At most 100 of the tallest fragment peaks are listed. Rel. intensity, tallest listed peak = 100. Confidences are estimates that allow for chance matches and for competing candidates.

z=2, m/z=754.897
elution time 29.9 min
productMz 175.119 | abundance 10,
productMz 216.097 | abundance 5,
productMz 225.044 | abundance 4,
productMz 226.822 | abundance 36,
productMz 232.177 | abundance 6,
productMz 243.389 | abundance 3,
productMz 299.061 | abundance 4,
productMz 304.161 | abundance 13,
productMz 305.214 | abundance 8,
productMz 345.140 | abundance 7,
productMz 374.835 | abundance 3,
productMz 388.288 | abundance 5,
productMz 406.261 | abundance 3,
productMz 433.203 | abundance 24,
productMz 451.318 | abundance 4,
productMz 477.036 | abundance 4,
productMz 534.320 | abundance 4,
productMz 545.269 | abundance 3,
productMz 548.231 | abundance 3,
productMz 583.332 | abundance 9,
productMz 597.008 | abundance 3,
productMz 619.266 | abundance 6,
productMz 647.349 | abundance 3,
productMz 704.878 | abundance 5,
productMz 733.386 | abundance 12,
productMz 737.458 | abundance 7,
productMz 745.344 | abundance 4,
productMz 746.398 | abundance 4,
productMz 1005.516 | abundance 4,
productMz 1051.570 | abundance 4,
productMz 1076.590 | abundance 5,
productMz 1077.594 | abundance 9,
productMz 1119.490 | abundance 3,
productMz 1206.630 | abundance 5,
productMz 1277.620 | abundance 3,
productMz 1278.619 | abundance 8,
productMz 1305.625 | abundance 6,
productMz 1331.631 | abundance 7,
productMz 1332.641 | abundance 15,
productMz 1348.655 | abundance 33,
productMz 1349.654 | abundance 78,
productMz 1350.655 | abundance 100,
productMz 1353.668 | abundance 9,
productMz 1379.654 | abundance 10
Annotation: {"175.119": "y1", "304.161": "y2", "433.203": "y3", "548.231": "y4", "619.266": "y5", "1051.570": "y6", "647.349": "y8^2", "216.097": "b2", "345.140": "b3", "1076.590": "b7", "305.214": "intact tag"}
Sequence: TNELK(+304.21)ADEER
How sure: 99%
PTMs: a TMTpro tag on K5 | Molecular formula: C56[13C]7H106N16[15N]2O24 | Calculated monoisotopic mass: 1507.7803 Da | Explained intensity: 18% | Cleavages seen: 8 of 9 | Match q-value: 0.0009 | Observed mass: 1507.779 Da | Stretches of unproven order: T1-N2

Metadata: Digestion: trypsin. The mass spectrometer was Orbitrap Fusion Lumos.